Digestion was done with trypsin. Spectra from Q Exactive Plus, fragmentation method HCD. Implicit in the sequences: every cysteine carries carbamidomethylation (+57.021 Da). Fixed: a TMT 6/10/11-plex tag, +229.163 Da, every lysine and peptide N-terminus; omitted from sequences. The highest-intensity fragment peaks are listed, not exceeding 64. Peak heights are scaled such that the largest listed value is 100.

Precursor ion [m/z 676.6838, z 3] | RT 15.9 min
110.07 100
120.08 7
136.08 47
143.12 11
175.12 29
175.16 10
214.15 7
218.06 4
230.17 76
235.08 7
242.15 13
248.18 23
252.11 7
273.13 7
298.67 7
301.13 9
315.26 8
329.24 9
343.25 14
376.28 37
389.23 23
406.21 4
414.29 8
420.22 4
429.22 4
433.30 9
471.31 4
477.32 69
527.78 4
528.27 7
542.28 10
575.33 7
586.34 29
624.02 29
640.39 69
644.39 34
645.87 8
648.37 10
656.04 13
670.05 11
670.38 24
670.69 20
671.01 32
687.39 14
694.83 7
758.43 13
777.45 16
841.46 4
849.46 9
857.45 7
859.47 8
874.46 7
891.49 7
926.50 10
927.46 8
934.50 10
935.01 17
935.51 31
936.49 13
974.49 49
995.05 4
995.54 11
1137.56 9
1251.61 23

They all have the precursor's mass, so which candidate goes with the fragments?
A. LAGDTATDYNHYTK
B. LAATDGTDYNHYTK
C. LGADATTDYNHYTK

Best fit: A

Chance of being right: 99%
Matched peaks:
- 110.07: imm H
- 136.08: imm Y
- 230.17: intact tag
- 252.11: int. NH
- 273.13: int. HY-CO
- 301.13: int. HY
- 315.26: a1
- 343.25: b1
- 376.28: y1
- 389.23: y4 2+
- 414.29: b2
- 471.31: b3
- 477.32: y2
- 527.78: y6 2+
- 586.34: b4
- 640.39: y3
- 671.01: prec-NH3 3+
- 687.39: b5
- 694.83: b11 2+
- 758.43: b6
- 777.45: y4
- 841.46: b7-H2O
- 859.47: b7
- 874.46: y5-NH3
- 891.49: y5
- 974.49: b8
- 1137.56: b9
- 1251.61: b10